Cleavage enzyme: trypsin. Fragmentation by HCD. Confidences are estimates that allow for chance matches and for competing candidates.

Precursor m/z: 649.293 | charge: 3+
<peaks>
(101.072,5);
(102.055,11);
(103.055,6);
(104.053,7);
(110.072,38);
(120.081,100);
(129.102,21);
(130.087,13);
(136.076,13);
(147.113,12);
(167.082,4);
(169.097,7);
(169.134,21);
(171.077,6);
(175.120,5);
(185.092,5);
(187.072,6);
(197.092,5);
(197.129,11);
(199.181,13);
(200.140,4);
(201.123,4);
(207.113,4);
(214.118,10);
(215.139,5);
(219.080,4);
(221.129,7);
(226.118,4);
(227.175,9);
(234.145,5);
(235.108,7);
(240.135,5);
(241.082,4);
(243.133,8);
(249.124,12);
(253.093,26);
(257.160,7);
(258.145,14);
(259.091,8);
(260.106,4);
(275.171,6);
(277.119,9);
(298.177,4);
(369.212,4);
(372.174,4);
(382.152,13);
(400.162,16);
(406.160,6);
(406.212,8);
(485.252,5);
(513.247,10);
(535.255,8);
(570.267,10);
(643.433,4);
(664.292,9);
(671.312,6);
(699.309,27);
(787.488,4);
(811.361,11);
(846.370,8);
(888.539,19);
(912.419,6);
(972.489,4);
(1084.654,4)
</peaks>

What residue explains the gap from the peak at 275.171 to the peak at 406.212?
A difference of 131.041 is observed; it matches methionine (M), residue mass 131.040.

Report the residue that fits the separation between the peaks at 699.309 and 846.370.
The gap comes to 147.061. The residue that fits is phenylalanine (F), residue mass 147.068.

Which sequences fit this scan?
HDFIGEFSTTFEEMQK (confidence 0.99)

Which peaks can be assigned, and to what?
Q immonium (101.072); E immonium (102.055); M immonium (104.053); H immonium (110.072); F immonium (120.081); y1-H2O (129.102); y1-NH3 (130.087); y1 (147.113); int GE (187.072); int FS-CO (207.113); int TF-CO (221.129); int FS (235.108); int EE-H2O (241.082); int TF (249.124); b2 (253.093); y2-H2O (257.160); y2-NH3 (258.145); int EE (259.091); int MQ (260.106); y2 (275.171); int EF (277.119); b3-H2O (382.152); b3 (400.162); int FEE (406.160); y3 (406.212); a4 (485.252); b4 (513.247); y4 (535.255); b5 (570.267); y5 (664.292); a6 (671.312); b6 (699.309); y6 (811.361); b7 (846.370); y7 (912.419)

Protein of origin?
Copine-7 (CPNE7, Q9UBL6), residues 314 to 329.